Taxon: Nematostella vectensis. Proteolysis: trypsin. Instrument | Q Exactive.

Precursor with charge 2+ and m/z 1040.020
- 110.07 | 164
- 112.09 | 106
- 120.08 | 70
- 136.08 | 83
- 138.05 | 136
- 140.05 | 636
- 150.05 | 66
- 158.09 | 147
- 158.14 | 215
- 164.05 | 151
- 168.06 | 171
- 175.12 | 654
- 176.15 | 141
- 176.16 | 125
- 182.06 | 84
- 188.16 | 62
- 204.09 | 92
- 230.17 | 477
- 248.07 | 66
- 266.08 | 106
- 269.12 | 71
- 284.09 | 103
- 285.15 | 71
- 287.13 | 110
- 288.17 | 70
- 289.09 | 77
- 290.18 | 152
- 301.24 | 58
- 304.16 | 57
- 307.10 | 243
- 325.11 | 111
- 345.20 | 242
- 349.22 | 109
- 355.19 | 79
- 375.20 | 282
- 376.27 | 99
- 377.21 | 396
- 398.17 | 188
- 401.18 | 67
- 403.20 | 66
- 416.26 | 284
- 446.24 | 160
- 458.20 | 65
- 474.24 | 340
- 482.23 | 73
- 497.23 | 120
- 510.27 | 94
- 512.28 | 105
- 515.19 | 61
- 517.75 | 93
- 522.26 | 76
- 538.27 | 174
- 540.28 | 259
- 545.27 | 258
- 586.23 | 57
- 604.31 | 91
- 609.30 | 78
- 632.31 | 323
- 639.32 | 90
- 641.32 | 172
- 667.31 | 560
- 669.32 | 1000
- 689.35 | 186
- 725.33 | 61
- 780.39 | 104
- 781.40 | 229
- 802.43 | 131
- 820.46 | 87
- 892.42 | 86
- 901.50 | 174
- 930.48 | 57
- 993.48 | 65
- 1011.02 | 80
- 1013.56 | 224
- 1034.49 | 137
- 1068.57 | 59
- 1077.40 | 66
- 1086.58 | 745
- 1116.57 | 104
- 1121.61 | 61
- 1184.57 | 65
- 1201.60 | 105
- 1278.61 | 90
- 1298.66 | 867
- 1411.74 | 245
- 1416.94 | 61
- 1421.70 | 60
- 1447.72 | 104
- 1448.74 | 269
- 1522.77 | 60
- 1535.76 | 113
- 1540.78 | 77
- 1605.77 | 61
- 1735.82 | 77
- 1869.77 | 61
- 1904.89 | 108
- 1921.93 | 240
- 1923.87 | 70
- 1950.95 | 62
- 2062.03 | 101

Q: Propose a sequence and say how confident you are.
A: (+229.16)-DEASPYAAMLAAQDVAAR 99%

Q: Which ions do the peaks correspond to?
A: 112.09 is immonium R-NH3, 136.08 is immonium Y, 158.09 is y1-NH3, 175.12 is y1, 230.17 is tag ion, 345.20 is b1, 416.26 is y4, 446.24 is a2, 474.24 is b2, 545.27 is b3, 604.31 is a4, 632.31 is b4, 892.42 is b6, 1034.49 is b8, 1116.57 is y11, 1278.61 is b10, 1447.72 is y14, 1904.89 is b17